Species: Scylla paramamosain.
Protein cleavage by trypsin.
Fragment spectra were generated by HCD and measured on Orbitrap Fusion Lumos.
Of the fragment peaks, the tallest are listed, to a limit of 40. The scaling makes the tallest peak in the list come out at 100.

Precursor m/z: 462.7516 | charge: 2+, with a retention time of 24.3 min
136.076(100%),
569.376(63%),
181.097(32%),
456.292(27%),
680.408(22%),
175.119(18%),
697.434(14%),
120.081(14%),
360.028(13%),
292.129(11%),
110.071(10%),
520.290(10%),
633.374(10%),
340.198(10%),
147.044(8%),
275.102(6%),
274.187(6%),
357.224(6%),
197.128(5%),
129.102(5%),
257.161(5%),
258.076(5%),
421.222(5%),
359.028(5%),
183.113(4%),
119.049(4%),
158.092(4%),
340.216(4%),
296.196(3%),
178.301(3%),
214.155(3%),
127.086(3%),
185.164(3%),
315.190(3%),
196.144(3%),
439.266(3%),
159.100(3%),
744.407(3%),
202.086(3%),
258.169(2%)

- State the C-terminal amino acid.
  R, arginine.

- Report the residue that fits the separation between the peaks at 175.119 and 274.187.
  A residue mass of 99.068, that of valine (V), matches the observed gap of 99.068.

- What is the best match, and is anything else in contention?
  YQIVM[+15.9949]VR
Estimated confidence: 99%

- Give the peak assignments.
  136.08 = immonium Y | 158.09 = y1-NH3 | 175.12 = y1 | 257.16 = y2-NH3 | 274.19 = y2 | 275.10 = b2-NH3 | 292.13 = b2 | 357.22 = y3-CH4SO | 421.22 = y3 | 456.29 = y4-CH4SO | 520.29 = y4 | 569.38 = y5-CH4SO | 633.37 = y5 | 697.43 = y6-CH4SO | 744.41 = y6-NH3

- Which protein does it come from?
  Phosphoglycerate mutase (O3P69_017993, A0AAW0TIS7), residues 64 to 70.